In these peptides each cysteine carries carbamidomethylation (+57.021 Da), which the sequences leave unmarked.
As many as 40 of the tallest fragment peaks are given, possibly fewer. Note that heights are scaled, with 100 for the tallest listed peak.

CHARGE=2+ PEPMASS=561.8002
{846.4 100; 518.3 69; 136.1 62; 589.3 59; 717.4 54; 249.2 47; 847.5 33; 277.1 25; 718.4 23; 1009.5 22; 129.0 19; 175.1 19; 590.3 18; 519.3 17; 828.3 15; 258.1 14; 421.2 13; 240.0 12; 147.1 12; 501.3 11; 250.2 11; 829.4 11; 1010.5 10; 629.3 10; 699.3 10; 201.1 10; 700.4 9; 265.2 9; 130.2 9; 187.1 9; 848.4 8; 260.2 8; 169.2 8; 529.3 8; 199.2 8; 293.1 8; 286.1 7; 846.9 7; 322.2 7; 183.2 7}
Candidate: LYEQAPVFR, probability 0.99
PTMs: none | Molecular formula: C53H79N13O14 | Calculated mass: 1121.5869 Da | Mass error: -1.0 ppm | Share of listed intensity explained: 71% | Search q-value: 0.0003 | Measured neutral mass: 1121.586 Da
Labelled peaks: y1+ (175.1), y2+ (322.2), y3+ (421.2), y4+ (518.3), y5+ (589.3), y6+ (717.4), y7+ (846.4), y8+ (1009.5), b2+ (277.1), y4-NH3+ (501.3), y6-H2O+ (699.3), y7-H2O+ (828.3), a2+ (249.2), imm Y (136.1), y4+ 13C (519.3), y5+ 13C (590.3), y6+ 13C (718.4), y8+ 13C (1010.5)

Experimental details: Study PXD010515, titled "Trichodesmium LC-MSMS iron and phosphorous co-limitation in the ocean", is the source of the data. Species sampled: Trichodesmium erythraeum IMS101. Sample conditions: strain: IMS101. Proteins were subjected to digestion with trypsin. Instrument for these spectra: Orbitrap Fusion. Fragment m/z values are accurate only to about 0.5.